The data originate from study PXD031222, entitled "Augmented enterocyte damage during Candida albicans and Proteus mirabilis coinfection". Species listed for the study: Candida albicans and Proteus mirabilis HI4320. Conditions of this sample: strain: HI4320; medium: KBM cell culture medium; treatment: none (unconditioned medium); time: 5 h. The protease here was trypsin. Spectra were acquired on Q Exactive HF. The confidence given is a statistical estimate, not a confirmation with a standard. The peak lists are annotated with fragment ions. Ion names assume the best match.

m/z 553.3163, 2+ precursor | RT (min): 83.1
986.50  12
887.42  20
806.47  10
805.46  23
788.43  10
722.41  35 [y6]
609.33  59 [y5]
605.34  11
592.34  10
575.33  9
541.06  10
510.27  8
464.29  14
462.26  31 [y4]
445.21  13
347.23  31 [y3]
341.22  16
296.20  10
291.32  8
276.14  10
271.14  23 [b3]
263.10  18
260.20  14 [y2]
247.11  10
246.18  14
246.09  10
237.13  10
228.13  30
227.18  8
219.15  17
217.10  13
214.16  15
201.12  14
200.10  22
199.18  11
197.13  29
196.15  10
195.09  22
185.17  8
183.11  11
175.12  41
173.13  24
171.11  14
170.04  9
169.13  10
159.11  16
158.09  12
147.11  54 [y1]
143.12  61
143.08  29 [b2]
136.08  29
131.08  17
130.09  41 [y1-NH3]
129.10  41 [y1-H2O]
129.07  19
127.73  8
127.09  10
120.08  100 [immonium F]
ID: AAQILFDSLK
Probability correct: 0.99
Theoretical neutral mass: 1104.6179 Da
Share of listed intensity explained: 38%
Cleavages seen: 8 of 9
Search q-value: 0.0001
Organism: Proteus mirabilis
Precursor neutral mass: 1104.618 Da
Residues whose order the peaks leave open: none